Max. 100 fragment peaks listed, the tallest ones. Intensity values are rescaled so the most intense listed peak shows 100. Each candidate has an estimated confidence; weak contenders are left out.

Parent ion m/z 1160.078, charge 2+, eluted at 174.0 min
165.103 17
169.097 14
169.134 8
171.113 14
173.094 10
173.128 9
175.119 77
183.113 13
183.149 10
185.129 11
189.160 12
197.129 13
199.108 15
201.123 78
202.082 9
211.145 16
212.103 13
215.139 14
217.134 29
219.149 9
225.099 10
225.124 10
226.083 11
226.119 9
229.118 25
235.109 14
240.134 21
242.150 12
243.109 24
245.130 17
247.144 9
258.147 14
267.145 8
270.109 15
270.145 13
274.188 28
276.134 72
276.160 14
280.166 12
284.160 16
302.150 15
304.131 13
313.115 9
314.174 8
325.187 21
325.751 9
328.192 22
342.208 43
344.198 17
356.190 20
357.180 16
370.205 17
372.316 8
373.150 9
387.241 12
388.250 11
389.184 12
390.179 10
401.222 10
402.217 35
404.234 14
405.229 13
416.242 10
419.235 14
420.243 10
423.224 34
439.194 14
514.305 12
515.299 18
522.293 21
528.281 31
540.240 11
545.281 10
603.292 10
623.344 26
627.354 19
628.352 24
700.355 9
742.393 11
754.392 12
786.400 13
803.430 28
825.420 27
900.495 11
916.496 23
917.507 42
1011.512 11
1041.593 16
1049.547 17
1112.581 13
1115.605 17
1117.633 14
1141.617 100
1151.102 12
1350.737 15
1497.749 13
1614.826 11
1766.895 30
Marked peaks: 276.160: y2 +EK | 423.224: y3 +F | 522.293: y4 +V | 623.344: y5 +T | 754.392: y6 +M | 825.420: y7 +A | 1011.512: y9 +SV | 1112.581: y10 +T | 1614.826: y14 | 229.118: b2 +DL | 357.180: b3 +Q | 258.147: y2-H2O | 540.240: b5-H2O | 201.123: a2
Top hit: DLQNSFFNQLTSVAMTVFEK
Probability: 99%
Modified residues: none
Explained intensity: 17%
Backbone bonds with an ion: 11 of 19
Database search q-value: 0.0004
Taxon: Chlamydomonas reinhardtii
Neutral mass: 2318.141 Da

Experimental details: The sample originates from Chlamydomonas reinhardtii. Sample details: strain: M32; genotype: wild type; material: isolated cilia. Proteolysis: trypsin. Acquisition details: instrument Q Exactive HF, fragmentation HCD.